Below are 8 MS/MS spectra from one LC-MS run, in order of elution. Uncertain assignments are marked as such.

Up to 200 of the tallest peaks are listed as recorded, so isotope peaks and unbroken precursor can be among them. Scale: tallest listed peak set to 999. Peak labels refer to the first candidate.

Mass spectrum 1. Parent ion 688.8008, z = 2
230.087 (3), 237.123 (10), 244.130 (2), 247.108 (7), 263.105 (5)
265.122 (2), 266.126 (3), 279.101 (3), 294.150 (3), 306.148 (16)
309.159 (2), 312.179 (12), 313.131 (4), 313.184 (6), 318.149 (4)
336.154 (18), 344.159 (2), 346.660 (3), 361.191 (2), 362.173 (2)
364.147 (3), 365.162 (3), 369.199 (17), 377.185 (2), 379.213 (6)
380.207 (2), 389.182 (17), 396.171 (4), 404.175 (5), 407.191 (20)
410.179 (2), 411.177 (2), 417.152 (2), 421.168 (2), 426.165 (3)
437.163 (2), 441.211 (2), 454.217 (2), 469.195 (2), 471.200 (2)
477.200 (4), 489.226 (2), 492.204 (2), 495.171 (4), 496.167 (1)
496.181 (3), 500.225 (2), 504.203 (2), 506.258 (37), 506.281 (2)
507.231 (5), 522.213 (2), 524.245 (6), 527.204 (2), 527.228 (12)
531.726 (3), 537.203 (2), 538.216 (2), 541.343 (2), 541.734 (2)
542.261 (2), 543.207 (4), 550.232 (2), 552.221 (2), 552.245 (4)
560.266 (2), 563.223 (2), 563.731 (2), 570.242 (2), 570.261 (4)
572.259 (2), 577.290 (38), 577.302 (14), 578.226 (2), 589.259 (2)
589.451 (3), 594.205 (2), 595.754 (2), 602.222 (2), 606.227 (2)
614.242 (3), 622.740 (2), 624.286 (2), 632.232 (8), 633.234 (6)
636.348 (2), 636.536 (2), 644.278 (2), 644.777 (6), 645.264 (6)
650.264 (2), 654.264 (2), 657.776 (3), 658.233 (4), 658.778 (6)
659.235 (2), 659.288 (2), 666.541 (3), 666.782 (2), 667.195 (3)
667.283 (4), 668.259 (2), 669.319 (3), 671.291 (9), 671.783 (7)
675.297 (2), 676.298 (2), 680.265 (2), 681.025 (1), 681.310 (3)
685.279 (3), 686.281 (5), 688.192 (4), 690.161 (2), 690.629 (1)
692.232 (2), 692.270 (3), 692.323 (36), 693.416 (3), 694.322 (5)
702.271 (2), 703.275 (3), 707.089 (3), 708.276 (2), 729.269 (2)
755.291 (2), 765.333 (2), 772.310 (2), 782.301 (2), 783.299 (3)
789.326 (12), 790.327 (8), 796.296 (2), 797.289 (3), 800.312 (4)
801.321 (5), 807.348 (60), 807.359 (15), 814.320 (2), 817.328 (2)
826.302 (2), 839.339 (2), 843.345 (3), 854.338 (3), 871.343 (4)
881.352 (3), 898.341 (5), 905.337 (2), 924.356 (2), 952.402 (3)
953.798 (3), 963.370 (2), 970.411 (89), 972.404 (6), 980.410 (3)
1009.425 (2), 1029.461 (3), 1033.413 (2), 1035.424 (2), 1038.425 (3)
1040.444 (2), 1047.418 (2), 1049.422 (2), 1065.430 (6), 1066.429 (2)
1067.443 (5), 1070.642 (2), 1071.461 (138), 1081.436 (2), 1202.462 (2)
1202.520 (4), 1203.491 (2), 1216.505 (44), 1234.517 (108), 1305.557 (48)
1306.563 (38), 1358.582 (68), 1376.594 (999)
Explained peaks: y2 +H[Carbamidomethyl]R = 369.199; y3 +H = 506.258; y4 +A = 577.290; y5 +D = 692.323; y5^2+ = 346.660; y6 +D = 807.348; y6^2+ = 404.175; y7 +Y = 970.411; y8 +T = 1071.461; y9 +Y = 1234.517; y10 +A = 1305.557; b3 +AAY = 306.148; b4 +T = 407.191; b5 +Y = 570.261; b6 +D = 685.279; b7 +D = 800.312; b8 +A = 871.343; y3-NH3 = 489.226; y4-NH3 = 560.266; y5-NH3 = 675.297; y6-H2O = 789.326; y7-H2O = 952.402; y7-NH3^2+ = 477.200; y8-H2O^2+ = 527.228; y9-H2O = 1216.505; y10-H2O^2+ = 644.278; y10-NH3^2+ = 644.777; b4-H2O = 389.182; b5-H2O = 552.245; b7-H2O = 782.301; a5 = 542.261; a7 = 772.310; p = 1376.594; AYT internal = 336.154; TYDD internal = 495.171; YTYD internal = 543.207; y6-H2O isotope = 790.327; y10 isotope = 1306.563
Potential peptides:
1. AAYTYDDAHH[Carbamidomethyl]R: low
2. AAYTYDDAH[Carbamidomethyl]HR: very low
Positional isomers that this scan does not fully resolve.
Measured neutral mass: 1375.587 Da

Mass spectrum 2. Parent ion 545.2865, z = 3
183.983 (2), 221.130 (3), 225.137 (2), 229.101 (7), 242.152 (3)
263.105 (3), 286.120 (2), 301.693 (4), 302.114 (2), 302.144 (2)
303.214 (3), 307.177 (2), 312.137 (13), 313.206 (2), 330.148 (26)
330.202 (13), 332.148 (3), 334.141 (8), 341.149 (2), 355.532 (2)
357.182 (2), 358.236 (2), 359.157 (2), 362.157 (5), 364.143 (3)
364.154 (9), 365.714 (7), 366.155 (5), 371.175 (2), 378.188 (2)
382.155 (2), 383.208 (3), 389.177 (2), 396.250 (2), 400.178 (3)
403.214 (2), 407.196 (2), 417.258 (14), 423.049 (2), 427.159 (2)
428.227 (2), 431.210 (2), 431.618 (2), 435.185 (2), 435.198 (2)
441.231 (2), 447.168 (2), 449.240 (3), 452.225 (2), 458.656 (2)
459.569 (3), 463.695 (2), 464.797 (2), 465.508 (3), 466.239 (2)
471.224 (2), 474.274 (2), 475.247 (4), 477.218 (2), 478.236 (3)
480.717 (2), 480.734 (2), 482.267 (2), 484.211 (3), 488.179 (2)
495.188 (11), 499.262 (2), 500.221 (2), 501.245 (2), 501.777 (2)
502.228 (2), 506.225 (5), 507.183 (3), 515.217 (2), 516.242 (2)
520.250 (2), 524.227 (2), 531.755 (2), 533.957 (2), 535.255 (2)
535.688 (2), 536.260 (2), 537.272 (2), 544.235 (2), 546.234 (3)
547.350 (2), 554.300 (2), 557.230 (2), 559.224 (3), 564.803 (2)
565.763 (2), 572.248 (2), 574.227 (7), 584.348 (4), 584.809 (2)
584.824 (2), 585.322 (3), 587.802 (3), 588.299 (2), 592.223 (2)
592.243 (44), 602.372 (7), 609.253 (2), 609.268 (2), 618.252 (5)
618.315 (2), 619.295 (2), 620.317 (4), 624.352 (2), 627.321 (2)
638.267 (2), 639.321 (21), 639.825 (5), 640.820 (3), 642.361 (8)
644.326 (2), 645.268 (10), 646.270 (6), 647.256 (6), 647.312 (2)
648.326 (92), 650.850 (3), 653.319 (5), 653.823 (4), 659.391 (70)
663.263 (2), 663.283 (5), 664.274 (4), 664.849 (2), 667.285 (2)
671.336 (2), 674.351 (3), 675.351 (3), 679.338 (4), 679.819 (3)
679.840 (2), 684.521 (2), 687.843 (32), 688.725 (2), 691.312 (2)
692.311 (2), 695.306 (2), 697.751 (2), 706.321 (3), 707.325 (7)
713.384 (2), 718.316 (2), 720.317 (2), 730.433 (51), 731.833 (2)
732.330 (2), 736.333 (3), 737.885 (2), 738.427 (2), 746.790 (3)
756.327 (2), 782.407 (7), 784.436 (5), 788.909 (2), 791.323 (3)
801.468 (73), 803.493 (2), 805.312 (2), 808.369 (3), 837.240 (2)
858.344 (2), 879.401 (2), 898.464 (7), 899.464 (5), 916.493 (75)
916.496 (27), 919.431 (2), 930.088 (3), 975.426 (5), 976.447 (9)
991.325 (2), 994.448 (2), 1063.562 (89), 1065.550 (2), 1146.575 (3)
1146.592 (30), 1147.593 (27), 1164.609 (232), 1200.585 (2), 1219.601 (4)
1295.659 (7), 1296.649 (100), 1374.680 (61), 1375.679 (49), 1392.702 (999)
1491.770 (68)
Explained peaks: y2 +KR = 303.214; y3 +N = 417.258; y4 +K[Carbamidomethyl] = 602.372; y4^2+ = 301.693; y5 +G = 659.391; y5^2+ = 330.202; y6 +A = 730.433; y6^2+ = 365.714; y7 +A = 801.468; y8 +D = 916.496; y9 +F = 1063.562; y10 +T = 1164.609; y11 +M = 1295.659; y11^2+ = 648.326; y12 +P = 1392.702; y13 +V = 1491.770; b3 +AAV = 242.152; y5-NH3 = 642.361; y7-NH3 = 784.436; y10-H2O = 1146.592; y11-H2O^2+ = 639.321; y12-H2O = 1374.680; y12-H2O^2+ = 687.843; y13-NH3^2+ = 737.885; b5-H2O = 452.225; b12-NH3 = 1200.585; PM internal = 229.101; PMT-H2O internal = 312.137; PMT internal = 330.148; FDA internal = 334.141; AGK[Carbamidomethyl]N internal = 428.227; TFDA internal = 435.185; PMTF internal = 477.218; MTFD internal = 495.188; PMTFD internal = 592.243; PMTFDA internal = 663.283; y11-H2O^2+ isotope = 639.825; y10-H2O isotope = 1147.593; y12-H2O isotope = 1375.679
Potential peptides:
1. AAVPMTFDAAGK[Carbamidomethyl]NKR: moderate
Measured neutral mass: 1632.838 Da

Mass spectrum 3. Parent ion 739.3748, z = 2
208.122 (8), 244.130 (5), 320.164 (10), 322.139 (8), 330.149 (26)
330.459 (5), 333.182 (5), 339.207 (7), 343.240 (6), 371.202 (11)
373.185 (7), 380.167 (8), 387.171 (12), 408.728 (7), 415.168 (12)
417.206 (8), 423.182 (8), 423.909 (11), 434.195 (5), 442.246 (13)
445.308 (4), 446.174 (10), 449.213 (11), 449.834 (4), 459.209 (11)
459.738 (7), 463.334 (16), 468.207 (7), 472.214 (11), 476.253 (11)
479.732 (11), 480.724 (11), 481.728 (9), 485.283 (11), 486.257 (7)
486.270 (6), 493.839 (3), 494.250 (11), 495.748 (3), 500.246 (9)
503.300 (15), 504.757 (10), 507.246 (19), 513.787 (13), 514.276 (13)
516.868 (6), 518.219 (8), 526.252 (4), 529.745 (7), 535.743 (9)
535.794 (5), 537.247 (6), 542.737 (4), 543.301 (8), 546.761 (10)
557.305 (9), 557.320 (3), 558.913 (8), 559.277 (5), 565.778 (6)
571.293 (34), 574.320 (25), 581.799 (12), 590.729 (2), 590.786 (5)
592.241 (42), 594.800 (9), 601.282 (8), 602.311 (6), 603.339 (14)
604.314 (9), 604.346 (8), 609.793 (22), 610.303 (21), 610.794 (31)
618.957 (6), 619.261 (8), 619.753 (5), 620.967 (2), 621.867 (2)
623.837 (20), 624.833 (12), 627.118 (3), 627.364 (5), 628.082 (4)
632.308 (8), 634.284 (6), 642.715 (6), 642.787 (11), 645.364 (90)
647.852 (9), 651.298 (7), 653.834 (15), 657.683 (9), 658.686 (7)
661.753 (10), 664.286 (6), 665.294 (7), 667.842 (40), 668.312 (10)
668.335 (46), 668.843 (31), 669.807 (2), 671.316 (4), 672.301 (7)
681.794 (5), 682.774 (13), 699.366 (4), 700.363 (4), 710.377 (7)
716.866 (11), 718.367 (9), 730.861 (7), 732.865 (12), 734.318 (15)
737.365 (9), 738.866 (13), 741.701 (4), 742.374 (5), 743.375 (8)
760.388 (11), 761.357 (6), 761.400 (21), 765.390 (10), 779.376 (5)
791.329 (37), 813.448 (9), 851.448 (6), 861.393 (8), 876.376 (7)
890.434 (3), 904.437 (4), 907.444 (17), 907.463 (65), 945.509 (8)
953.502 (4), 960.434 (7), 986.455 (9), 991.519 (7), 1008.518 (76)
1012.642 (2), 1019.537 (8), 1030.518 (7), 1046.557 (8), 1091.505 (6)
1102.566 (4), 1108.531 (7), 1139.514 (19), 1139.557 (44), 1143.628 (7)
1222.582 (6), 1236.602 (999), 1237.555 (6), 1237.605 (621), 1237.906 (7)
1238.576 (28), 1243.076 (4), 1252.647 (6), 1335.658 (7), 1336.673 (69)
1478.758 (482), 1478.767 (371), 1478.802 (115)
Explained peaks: y4 = 503.300; y5 +A = 574.320; y6 +A = 645.364; y7 +D = 760.388; y8 +F = 907.463; y9 +T = 1008.518; y9^2+ = 504.757; y10 +M = 1139.557; y11 +P = 1236.602; y12 +V = 1335.658; y12^2+ = 668.335; b4 = 339.207; b6 +MT = 571.293; b7 +F = 718.367; b9 +DA = 904.437; y2-NH3 = 244.130; y4-H2O = 485.283; y4-NH3 = 486.270; y5-NH3 = 557.305; y7-H2O = 742.374; y7-NH3 = 743.375; y8-NH3 = 890.434; y9-H2O^2+ = 495.748; y11-H2O^2+ = 609.793; y11-NH3^2+ = 610.303; p-NH3^2+ = 730.861; PMT internal = 330.149; PMTFD internal = 592.241; y11 isotope = 1237.605
Potential peptides:
1. AAVPMTFDAAGK[Carbamidomethyl]NK: moderate
2. AAVPMTFDAAGKNK[Carbamidomethyl]: very low
Positional isomers that this scan does not fully resolve.
Measured neutral mass: 1476.735 Da

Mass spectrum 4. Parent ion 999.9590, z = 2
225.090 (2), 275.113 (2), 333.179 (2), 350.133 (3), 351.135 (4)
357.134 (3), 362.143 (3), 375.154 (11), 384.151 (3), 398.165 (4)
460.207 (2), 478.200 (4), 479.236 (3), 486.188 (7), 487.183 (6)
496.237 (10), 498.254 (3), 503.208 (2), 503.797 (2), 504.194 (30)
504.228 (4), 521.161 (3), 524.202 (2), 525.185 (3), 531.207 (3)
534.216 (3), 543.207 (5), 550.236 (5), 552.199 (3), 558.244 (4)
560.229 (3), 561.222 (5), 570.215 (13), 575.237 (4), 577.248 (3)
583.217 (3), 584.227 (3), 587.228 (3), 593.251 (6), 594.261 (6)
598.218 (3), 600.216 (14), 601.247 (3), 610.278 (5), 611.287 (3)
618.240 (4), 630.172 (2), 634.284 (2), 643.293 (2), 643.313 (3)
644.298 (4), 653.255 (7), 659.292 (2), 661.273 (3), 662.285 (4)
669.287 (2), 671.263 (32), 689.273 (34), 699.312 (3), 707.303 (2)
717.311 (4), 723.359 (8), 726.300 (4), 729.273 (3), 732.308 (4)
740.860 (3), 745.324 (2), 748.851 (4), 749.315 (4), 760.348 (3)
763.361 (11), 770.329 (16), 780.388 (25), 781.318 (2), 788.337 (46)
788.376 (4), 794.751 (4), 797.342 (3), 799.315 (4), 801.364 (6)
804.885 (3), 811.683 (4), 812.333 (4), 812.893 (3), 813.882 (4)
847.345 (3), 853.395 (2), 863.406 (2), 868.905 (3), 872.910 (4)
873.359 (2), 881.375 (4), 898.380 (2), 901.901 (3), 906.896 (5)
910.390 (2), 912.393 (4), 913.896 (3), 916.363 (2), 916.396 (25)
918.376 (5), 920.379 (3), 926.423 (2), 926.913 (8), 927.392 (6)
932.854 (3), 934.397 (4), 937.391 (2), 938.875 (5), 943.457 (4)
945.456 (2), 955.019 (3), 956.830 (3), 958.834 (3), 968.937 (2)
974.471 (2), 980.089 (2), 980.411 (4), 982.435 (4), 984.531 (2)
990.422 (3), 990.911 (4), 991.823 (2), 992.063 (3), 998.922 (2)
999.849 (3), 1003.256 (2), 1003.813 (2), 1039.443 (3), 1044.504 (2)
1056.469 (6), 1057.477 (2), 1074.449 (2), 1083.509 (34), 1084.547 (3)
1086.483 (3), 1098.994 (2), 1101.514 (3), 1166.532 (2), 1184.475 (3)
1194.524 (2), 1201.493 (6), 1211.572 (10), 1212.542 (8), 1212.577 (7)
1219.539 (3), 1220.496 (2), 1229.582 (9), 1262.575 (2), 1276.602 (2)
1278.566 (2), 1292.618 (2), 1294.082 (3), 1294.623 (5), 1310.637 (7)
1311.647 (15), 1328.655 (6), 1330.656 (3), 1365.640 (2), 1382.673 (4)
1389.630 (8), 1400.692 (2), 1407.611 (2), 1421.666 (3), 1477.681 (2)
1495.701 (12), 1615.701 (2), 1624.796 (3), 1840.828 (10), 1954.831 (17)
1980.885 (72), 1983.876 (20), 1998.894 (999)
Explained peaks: y3 +GEK = 333.179; y4 +Y = 496.237; y5 +N = 610.278; y6 +L = 723.359; y7 +G = 780.388; y8 +Y = 943.457; y10 +GT[Dehydrated] = 1083.509; y11 +Q = 1211.572; y12 +V = 1310.637; y15 +GGA = 1495.701; y16^2+ +E = 812.893; y17^2+ +T = 863.406; y18 +D = 1840.828; b4 = 375.154; b5 +E = 504.194; b6 +G = 561.222; b7 +G = 618.240; b8 +A = 689.273; b9 +V = 788.337; b10 +Q = 916.396; b12 +GT[Dehydrated] = 1056.469; b13 +Y = 1219.539; b15 +GL = 1389.630; y5-NH3 = 593.251; y7-NH3 = 763.361; y8-NH3 = 926.423; y11-NH3 = 1194.524; y12-H2O = 1292.618; y14-NH3 = 1421.666; y15-H2O = 1477.681; y18-NH3^2+ = 912.393; b4-H2O = 357.134; b5-H2O = 486.188; b6-H2O = 543.207; b7-H2O = 600.216; b8-H2O = 671.263; b9-H2O = 770.329; b10-H2O = 898.380; b12-NH3 = 1039.443; b13-H2O = 1201.493; a8 = 661.273; a9 = 760.348; p = 1998.894; YGE internal = 350.133; y5 isotope = 611.287; b12 isotope = 1057.477; y11 isotope = 1212.577
Potential peptides:
1. TGDTEGGAVQGT[Dehydrated]YGLNYGEK: low
Measured neutral mass: 1997.903 Da

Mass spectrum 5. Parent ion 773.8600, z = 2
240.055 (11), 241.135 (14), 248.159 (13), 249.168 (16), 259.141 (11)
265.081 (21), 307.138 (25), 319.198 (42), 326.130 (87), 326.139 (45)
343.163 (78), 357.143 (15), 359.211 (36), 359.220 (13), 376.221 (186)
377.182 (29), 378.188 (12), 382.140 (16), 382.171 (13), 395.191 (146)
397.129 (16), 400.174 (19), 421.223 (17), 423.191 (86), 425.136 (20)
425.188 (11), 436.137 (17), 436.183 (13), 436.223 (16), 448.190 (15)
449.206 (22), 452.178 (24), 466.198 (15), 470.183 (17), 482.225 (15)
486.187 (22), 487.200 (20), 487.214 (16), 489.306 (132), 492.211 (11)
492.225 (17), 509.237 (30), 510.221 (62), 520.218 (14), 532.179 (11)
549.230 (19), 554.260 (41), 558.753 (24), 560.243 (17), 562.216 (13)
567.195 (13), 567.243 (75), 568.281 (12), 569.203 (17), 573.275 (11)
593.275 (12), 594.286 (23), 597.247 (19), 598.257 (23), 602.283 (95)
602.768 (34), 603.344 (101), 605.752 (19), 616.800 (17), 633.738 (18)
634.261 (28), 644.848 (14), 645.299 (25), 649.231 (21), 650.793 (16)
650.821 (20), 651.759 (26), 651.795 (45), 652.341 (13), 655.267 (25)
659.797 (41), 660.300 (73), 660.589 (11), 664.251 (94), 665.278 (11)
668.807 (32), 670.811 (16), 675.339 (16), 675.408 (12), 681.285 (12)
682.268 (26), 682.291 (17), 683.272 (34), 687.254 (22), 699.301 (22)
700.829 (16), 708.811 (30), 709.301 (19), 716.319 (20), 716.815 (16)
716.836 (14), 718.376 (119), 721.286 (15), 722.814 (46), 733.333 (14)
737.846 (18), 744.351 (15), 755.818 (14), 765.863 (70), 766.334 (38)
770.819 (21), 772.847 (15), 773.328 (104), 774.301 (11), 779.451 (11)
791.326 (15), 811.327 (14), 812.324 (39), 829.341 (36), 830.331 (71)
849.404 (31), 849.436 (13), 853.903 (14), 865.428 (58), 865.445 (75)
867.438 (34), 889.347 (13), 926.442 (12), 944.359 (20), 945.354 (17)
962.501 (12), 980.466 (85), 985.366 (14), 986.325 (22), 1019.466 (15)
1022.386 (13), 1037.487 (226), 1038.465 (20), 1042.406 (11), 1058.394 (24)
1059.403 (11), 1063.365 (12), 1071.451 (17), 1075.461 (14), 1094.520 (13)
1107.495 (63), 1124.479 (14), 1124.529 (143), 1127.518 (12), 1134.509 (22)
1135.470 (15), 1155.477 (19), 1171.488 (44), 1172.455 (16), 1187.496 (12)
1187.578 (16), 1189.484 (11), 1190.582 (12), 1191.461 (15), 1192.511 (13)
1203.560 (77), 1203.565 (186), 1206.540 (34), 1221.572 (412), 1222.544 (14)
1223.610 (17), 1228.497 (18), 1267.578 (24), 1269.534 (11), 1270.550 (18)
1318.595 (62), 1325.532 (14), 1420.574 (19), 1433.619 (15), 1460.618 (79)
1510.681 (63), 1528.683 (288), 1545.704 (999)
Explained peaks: y2 +TK = 248.159; y3 +A = 319.198; y4 +G = 376.221; y5 +L = 489.306; y6 +N = 603.344; y7 +D = 718.376; y8 +F = 865.445; y9 +D = 980.466; y10 +G = 1037.487; y11 +S = 1124.529; y12 +P = 1221.572; y13^2+ +D = 668.807; y14 +N[Ammonia-loss] = 1433.619; b3 +LN[Ammonia-loss]D = 326.139; b4 +P = 423.191; b5 +S = 510.221; b6 +G = 567.243; b7 +D = 682.268; b8 +F = 829.341; b9 +D = 944.359; b10 +N = 1058.394; b11 +L = 1171.488; b12 +G = 1228.497; y9-NH3^2+ = 482.225; y10-H2O = 1019.466; y11-NH3 = 1107.495; y11-NH3^2+ = 554.260; y12-H2O = 1203.565; y12-H2O^2+ = 602.283; y12-NH3^2+ = 602.768; y13-H2O = 1318.595; y13-H2O^2+ = 659.797; y13-NH3^2+ = 660.300; y14-NH3^2+ = 708.811; b5-H2O = 492.211; b6-H2O = 549.230; b7-H2O = 664.251; b8-H2O = 811.327; b8-NH3 = 812.324; a4 = 395.191; DNL internal = 343.163; DPSG internal = 357.143; b10 isotope = 1059.403
Potential peptides:
1. LN[Ammonia-loss]DPSGDFDNLGATK: low
Measured neutral mass: 1545.705 Da

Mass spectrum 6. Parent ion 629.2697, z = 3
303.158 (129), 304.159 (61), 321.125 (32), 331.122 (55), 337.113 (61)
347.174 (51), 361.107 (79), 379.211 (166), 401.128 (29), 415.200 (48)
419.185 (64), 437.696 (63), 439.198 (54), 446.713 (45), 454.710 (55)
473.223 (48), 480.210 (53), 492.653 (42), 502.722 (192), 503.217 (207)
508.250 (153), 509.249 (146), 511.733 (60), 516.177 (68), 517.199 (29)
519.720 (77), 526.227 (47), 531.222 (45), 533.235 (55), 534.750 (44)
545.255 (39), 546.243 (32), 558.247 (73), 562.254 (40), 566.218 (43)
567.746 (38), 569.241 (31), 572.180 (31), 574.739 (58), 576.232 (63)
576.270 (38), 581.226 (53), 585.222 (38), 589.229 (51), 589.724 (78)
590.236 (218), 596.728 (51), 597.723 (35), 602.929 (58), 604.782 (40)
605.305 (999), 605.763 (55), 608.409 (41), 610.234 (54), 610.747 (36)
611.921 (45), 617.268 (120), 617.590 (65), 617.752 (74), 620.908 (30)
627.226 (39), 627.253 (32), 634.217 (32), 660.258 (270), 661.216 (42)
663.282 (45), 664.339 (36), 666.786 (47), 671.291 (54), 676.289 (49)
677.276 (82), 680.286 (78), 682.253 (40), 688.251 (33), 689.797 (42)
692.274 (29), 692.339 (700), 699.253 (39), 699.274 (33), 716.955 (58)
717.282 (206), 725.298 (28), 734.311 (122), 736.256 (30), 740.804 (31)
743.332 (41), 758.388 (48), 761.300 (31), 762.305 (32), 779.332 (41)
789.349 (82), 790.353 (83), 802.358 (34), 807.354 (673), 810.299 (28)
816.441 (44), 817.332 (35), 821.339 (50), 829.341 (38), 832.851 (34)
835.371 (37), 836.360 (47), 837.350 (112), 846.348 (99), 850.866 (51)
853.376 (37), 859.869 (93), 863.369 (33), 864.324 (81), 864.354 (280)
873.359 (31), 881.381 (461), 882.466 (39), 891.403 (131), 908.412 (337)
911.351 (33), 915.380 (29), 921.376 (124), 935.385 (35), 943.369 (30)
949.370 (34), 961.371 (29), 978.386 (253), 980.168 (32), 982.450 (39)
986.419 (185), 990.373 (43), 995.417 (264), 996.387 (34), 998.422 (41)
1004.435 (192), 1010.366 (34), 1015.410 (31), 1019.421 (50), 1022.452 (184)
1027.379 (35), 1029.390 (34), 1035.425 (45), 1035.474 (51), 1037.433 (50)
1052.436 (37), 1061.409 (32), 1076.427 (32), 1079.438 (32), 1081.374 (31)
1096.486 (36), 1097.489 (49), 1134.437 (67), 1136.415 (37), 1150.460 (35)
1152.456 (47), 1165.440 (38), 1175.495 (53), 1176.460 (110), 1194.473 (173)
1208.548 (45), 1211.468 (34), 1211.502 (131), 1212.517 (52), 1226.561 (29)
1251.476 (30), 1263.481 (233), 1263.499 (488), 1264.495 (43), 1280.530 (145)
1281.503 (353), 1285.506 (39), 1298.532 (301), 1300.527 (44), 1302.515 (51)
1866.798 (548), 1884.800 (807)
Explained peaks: -
Potential peptides: unassigned
Measured neutral mass: 1884.787 Da

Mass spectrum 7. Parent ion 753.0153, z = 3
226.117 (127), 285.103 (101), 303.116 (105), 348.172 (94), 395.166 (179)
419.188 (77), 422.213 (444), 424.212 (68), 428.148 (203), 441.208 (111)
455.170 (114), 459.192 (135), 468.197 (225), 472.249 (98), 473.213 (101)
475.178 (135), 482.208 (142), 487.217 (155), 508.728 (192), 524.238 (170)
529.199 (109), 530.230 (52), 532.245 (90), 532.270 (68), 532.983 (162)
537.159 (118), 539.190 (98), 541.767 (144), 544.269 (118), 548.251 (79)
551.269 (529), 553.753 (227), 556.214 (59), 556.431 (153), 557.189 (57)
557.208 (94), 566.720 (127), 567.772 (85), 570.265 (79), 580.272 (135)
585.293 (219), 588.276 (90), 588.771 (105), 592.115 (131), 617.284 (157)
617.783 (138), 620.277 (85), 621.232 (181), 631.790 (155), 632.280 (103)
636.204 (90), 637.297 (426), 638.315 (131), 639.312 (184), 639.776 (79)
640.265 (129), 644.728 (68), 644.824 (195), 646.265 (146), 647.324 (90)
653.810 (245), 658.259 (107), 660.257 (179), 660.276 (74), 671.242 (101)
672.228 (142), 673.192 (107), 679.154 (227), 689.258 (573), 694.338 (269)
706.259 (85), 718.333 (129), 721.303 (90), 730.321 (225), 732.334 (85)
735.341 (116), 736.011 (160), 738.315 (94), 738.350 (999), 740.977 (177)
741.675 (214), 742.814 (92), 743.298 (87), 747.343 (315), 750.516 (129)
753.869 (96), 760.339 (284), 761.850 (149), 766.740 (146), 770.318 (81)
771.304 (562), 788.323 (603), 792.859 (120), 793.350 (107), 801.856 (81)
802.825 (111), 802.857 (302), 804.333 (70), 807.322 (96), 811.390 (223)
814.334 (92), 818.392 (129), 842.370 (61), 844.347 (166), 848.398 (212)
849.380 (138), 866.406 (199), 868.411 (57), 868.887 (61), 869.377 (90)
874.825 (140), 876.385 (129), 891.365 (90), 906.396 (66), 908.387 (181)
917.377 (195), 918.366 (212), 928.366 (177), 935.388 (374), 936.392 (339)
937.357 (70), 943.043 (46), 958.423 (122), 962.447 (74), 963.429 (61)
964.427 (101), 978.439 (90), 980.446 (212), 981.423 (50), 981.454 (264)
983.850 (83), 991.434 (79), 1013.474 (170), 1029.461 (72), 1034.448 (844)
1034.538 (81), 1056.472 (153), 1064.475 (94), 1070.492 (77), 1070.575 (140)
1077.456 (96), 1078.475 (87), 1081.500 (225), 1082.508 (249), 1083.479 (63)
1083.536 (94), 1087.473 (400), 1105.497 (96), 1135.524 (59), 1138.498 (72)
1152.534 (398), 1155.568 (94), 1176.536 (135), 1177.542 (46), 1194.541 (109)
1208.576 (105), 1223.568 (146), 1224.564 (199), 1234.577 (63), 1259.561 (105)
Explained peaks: y3 +GW[Trp->Kynurenin]R = 422.213; y5 +SQ = 637.297; y6 +T = 738.350; y7 +Q = 866.406; y8 +N = 980.446; y9 +T = 1081.500; y10 +A = 1152.534; y11 +A = 1223.568; b6 = 689.258; b7 +V = 788.323; b8 +F = 935.388; b9 +V = 1034.448; b10 +A = 1105.497; b11 +A = 1176.536; y2-NH3 = 348.172; y5-NH3 = 620.277; y7-H2O = 848.398; y7-NH3 = 849.380; y8-H2O = 962.447; y8-NH3 = 963.429; y8-NH3^2+ = 482.208; y9-NH3 = 1064.475; y9-H2O^2+ = 532.245; y10-NH3 = 1135.524; y10-H2O^2+ = 567.772; y19-NH3^2+ = 1056.472; b5-H2O = 556.214; b5-NH3 = 557.189; b6-H2O = 671.242; b6-NH3 = 672.228; b7-H2O = 770.318; b7-NH3 = 771.304; b8-H2O = 917.377; b8-NH3 = 918.366; b10-H2O = 1087.473; b12-H2O = 1259.561; p-NH3^3+ = 747.343; WDVF internal = 548.251; b8 isotope = 936.392; y9 isotope = 1082.508; b11 isotope = 1177.542; y11 isotope = 1224.564
Potential peptides:
1. QSGDWDVFVAATNQTSQGW[Trp->Kynurenin]R: high
Formula: C97H141N29O34
Theoretical neutral mass: 2256.0196 Da
From protein: TonB dependent receptor (CCNA_03615, A0A0H3CDK2)
Measured neutral mass: 2256.024 Da

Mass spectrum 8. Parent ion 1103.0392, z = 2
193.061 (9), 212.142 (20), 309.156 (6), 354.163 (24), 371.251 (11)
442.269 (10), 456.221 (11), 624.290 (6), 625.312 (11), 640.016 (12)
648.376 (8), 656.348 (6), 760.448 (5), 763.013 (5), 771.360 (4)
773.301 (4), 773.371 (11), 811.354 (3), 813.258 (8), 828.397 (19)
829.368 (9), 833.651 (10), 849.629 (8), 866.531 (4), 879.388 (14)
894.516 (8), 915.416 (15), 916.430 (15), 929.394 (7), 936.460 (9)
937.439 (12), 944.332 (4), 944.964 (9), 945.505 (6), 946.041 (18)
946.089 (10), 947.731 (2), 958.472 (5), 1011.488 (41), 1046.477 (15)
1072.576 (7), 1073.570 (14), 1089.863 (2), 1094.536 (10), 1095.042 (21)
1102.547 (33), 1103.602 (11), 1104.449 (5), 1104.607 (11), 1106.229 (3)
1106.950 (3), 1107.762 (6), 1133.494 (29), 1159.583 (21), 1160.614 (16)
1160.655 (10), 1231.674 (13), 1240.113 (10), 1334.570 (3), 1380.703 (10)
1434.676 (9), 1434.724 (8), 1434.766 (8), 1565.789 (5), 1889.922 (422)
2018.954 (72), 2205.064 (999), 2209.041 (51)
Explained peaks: y4 = 442.269; y10 = 1072.576; y14 = 1434.724; y18 = 1889.922; y19 +E = 2018.954; b6 = 624.290; b7 +F = 771.360; b8 +G = 828.397; b9 +S = 915.416; b10 +M = 1046.477; b11 +S = 1133.494; y18-H2O^2+ = 936.460; b8-NH3 = 811.354; p-NH3^2+ = 1094.536; p = 2205.064; PPN internal = 309.156; PPNF internal = 456.221; p-NH3^2+ isotope = 1095.042
Potential peptides:
1. SVEPPNFGSMSPTN[Deamidated]IGFAPVR: very low
Measured neutral mass: 2204.064 Da

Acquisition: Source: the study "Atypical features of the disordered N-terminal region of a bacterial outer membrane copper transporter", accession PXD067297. Taxon: Caulobacter vibrioides NA1000. Recorded for this sample: strain: NA1000; medium: PYE. Protease: trypsin. Data were collected on timsTOF Pro.